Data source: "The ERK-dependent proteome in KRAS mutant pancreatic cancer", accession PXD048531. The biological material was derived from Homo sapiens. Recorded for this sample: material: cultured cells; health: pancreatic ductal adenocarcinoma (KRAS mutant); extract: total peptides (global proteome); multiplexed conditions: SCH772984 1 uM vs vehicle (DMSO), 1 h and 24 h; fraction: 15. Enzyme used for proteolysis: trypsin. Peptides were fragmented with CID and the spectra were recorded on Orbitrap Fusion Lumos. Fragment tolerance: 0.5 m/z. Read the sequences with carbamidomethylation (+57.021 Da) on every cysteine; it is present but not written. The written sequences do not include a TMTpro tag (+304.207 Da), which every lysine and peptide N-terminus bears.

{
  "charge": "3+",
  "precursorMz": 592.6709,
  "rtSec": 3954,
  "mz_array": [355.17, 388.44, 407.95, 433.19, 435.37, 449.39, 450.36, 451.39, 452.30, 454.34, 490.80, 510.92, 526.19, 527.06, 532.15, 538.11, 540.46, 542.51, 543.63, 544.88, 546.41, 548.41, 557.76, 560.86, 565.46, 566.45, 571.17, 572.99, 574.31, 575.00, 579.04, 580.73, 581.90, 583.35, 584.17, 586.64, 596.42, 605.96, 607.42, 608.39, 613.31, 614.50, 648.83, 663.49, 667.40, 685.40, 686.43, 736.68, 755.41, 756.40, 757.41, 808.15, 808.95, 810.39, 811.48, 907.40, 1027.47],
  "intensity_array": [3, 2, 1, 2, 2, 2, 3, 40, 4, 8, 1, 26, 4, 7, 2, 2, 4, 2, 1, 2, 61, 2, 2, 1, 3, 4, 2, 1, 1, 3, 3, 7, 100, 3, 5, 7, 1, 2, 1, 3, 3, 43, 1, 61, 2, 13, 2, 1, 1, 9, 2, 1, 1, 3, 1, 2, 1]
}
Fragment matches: 581.90 = b8++, 546.41 = b7++, 663.49 = b9++, 614.50 = y2, 451.39 = y1, 510.92 = b6++, 685.40 = y3, 756.40 = y4, 454.34 = b5++, 452.30 = y1 iso1, 667.40 = y3-H2O, 435.37 = y5++, 757.41 = y4 iso1, 686.43 = y3 iso1
Sequence: NCSQLIAAYK
How sure: high, 99%
Precursor mass error: +0.7 ppm
Share of listed intensity explained: 78%
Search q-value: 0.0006
Protein: E3 ubiquitin-protein ligase HECTD1 (HECTD1, Q9ULT8)
Location: 1943-1952
Protein's organism: Homo sapiens
Neutral mass: 1774.991 Da
Residues the ladder does not order: N1-L5